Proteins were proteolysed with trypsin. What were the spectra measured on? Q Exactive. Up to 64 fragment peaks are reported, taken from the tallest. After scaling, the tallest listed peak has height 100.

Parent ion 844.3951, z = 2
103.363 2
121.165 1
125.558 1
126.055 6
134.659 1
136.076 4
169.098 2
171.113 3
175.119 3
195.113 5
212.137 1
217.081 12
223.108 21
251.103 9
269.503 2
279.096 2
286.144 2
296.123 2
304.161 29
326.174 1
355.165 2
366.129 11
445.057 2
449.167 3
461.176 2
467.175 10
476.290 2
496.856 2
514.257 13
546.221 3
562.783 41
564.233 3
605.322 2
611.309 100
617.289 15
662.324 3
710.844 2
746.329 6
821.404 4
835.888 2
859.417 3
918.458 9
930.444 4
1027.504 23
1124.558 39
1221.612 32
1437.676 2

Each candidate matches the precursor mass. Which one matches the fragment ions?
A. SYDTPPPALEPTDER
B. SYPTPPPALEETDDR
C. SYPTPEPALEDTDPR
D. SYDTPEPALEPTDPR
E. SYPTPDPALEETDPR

Answer: A

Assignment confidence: high, 99%
Marked peaks: 175.119 is y1 | 304.161 is y2 | 617.289 is y5 | 746.329 is y6 | 859.417 is y7 | 930.444 is y8 | 1027.504 is y9 | 514.257 is y9++ | 1124.558 is y10 | 562.783 is y10++ | 1221.612 is y11 | 611.309 is y11++ | 1437.676 is y13 | 251.103 is b2 | 366.129 is b3 | 467.175 is b4 | 564.233 is b5 | 449.167 is b4-H2O | 546.221 is b5-H2O | 223.108 is a2 | 835.888 is parent-NH3++ | 169.098 is internal PA | 195.113 is internal PP | 217.081 is internal DT | 279.096 is internal YD | 476.290 is internal PPPAL | 136.076 is imm. Y